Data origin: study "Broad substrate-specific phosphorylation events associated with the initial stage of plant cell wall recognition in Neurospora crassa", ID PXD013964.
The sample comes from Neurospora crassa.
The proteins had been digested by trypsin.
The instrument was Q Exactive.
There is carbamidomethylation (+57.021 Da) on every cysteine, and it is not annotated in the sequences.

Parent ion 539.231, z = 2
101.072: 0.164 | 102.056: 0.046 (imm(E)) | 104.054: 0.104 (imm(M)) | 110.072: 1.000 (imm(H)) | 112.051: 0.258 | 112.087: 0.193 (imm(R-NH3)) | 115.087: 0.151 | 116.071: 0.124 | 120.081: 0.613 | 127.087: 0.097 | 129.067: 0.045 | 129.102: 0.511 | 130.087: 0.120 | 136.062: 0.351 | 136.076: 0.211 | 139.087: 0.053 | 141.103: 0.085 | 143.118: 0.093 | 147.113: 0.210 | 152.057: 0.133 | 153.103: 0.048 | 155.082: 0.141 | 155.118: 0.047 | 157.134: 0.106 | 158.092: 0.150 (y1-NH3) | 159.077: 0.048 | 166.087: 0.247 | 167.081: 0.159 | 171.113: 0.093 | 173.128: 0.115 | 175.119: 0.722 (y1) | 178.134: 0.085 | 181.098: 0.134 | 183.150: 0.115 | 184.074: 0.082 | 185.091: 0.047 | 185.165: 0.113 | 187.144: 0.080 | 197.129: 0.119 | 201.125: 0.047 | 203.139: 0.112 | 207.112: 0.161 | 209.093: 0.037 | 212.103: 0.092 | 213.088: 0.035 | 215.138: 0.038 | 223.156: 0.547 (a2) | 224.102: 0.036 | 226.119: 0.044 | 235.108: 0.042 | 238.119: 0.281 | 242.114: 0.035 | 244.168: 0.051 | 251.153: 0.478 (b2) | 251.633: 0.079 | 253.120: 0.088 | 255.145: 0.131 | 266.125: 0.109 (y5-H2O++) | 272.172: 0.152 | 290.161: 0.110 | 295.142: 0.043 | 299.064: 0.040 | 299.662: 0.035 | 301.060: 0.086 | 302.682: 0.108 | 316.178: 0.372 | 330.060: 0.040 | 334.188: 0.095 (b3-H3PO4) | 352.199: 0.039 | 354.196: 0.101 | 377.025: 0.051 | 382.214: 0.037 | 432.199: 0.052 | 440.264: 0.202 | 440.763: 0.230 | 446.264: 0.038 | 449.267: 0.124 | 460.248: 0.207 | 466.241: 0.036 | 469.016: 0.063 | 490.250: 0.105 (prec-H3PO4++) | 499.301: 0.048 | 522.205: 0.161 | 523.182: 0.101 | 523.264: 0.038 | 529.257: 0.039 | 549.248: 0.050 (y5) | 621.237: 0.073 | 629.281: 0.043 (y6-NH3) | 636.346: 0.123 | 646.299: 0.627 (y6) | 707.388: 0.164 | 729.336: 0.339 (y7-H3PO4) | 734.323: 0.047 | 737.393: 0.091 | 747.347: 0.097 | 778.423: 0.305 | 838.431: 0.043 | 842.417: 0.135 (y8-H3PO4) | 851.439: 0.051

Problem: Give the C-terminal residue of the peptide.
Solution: R, arginine.

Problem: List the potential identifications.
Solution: HIT[+79.9663]PGMGER
Probability: 99%
Other possibilities: none

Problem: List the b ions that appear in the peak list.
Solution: b2.

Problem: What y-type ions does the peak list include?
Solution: y1, y5 and y6.

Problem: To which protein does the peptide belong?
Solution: Uncharacterized protein (NCU06851, Q1K8K3), residues 517 to 525.